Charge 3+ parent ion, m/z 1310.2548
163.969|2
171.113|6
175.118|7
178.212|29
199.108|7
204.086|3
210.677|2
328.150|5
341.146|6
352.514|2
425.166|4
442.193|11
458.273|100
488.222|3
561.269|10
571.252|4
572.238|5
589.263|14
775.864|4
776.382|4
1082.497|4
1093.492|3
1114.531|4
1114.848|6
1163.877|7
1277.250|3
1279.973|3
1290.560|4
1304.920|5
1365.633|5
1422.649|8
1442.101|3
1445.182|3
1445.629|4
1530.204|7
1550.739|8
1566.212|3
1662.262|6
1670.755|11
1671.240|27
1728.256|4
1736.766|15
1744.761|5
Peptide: TPENFPNAGLTMNYC[Carbamidomethyl]RNPDADKGPWC[Carbamidomethyl]FTTDPSVR - highly likely, 90%
Modifications: carbamidomethylation on C15 and carbamidomethylation on C26
Calculated mass: 3927.7403 Da
Precursor error: +0.6 ppm
Intensity explained: 57%
Bond coverage: 10 of 33
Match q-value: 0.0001
Protein: Plasminogen (PLG, P12545)
Order taken from the database: T1-P2, P6-D21, P24-W25, C26-D30, P31-V33
Explained peaks:
163.969|2 = none
171.113|6 = a2+
175.118|7 = y1+
178.212|29 = none
199.108|7 = b2+
204.086|3 = none
210.677|2 = none
328.150|5 = b3+
341.146|6 = int. PEN
352.514|2 = none
425.166|4 = b4-NH3+
442.193|11 = b4+
458.273|100 = y4+
488.222|3 = none
561.269|10 = a5+
571.252|4 = b5-H2O+
572.238|5 = b5-NH3+
589.263|14 = b5+
775.864|4 = none
776.382|4 = none
1082.497|4 = y9+
1093.492|3 = none
1114.531|4 = none
1114.848|6 = none
1163.877|7 = none
1277.250|3 = none
1279.973|3 = none
1290.560|4 = none
1304.920|5 = none
1365.633|5 = y11+
1422.649|8 = y12+
1442.101|3 = none
1445.182|3 = none
1445.629|4 = none
1530.204|7 = none
1550.739|8 = y13+
1566.212|3 = none
1662.262|6 = none
1670.755|11 = y29++
1671.240|27 = none
1728.256|4 = none
1736.766|15 = none
1744.761|5 = none

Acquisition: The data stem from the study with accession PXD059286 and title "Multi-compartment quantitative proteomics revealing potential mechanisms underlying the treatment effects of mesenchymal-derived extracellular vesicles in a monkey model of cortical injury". Source organism: Macaca mulatta. Recorded for this sample: material: depleted plasma; health: cortical injury of primary motor cortex; time: 14 days after injury (before second infusion). Proteins were proteolysed with trypsin. Instrument: Orbitrap Fusion Lumos, HCD.